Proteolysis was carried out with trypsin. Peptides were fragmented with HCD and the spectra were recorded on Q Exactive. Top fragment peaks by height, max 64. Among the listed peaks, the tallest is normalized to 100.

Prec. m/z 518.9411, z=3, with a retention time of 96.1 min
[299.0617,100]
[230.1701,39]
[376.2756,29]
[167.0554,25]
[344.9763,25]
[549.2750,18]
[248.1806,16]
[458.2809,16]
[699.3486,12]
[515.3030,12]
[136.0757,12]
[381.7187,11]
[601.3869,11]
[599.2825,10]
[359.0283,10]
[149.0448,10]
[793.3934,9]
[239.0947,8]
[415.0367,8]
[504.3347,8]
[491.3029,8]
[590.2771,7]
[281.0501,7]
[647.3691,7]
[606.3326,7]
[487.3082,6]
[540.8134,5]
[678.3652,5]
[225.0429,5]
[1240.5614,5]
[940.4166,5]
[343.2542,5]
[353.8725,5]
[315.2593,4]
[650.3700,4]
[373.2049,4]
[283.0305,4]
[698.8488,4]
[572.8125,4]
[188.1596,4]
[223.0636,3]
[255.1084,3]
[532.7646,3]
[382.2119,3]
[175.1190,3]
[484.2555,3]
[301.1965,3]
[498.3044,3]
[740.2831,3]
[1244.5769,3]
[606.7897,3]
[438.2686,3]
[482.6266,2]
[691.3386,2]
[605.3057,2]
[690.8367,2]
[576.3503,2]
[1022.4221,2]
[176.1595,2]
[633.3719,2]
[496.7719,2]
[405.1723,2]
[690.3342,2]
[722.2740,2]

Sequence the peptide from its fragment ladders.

Given a precursor m/z of 518.9411 and a charge of 3+, the neutral mass equals 1553.801 Da.

We read the y series from the C-terminus, starting from water plus a proton (19.018):
y1 376.2756: +357.2578 = K(+229.16)
y2 491.3029: +115.0273 = D
y3 606.3326: +115.0297 = D
Remainder from the last y ion to MH+: 948.48 = an open gap

Take a proton (1.007) as the start and read the b series from the N-terminus:
b1 343.2542: +342.2469 = L/I with the terminal +229.16
b2 458.2809: +115.0267 = D
b3 515.3030: +57.0221 = G
b4 678.3652: +163.0622 = Y
b5 793.3934: +115.0282 = D

Across the two ladders, b 793.3934 to the complement of y 606.3326: 156.09 = R

The match is [+229.1629]-LDGYDRDDK[+229.1629] (calculated mass 1553.809 Da). Telling L from I takes more than these masses.

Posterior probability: 99%
Peak annotations:
376.2756 → y1
491.3029 → y2
606.3326 → y3
381.7187 → y4(2+)
549.2750 → y7(2+)
606.7897 → y8(2+)
343.2542 → b1
458.2809 → b2
515.3030 → b3
678.3652 → b4
793.3934 → b5
532.7646 → b7(2+)
590.2771 → b8(2+)
373.2049 → y4-NH3(2+)
315.2593 → a1
487.3082 → a3
650.3700 → a4
136.0757 → imm Y
230.1701 → tag ion